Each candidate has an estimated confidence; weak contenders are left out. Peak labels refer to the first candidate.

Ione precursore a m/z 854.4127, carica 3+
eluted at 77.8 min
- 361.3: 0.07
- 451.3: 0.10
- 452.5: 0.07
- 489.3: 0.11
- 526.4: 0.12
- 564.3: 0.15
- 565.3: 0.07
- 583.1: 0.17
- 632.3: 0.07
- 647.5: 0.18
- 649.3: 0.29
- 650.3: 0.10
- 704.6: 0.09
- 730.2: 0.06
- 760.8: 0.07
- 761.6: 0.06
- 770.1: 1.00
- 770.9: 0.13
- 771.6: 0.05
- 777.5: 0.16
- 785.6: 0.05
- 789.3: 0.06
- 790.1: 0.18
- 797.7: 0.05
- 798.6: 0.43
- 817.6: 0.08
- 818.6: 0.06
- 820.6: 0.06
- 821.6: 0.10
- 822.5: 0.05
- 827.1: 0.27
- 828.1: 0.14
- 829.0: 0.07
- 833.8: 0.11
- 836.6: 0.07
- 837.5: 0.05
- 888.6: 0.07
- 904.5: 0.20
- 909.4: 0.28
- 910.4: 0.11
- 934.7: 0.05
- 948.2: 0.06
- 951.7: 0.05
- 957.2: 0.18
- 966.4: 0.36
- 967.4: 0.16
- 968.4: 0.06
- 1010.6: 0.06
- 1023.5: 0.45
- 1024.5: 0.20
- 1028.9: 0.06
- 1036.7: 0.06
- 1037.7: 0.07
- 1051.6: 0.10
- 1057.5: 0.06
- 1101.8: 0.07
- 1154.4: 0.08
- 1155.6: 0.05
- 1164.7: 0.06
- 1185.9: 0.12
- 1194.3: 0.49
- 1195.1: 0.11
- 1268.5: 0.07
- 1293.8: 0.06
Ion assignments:
y2+: 361.3
y3+: 489.3
y4+: 649.3
y6+: 909.4
y7+: 966.4
y8+: 1023.5
y9+: 1154.4
y10+: 1268.5
b3+: 564.3
b7+: 904.5
b8+: 1051.6
b8++: 526.4
b9+: 1164.7
b9++: 583.1
b10+: 1293.8
b10++: 647.5
b11++: 704.6
b12++: 770.1
b13++: 798.6
b14++: 827.1
b16++: 957.2
b19++: 1194.3
y4-NH3+: 632.3
b3+ iso1: 565.3
y4+ iso1: 650.3
y6+ iso1: 910.4
y7+ iso1: 967.4
y8+ iso1: 1024.5
Top candidate: [+304.2071]-TSAPSGVFLENMGGPYC[+57.0215]QWR
Reliability: 99%
Elemental formula: C107[13C]7H170N28[15N]2O33S2
Cleavages seen: 13 of 19
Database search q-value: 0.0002
Organism: Homo sapiens
Neutral mass: 2560.216 Da
Order not shown by the fragments: T1-A3, P4-V7, P15-Y16

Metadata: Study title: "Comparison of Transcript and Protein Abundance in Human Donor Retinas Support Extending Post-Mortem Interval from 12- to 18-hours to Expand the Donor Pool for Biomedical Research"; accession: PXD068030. Sample from Homo sapiens. The sample: material: retina (macular punch inferior to fovea); mixed in multiplex: post-mortem interval 12 h and 18 h, 7 donors; fraction: high pH fraction 29% acetonitrile. Digestion: trypsin. Fragment spectra were generated by CID and measured on Orbitrap Eclipse. Expect fragment mass errors of up to 0.5 m/z.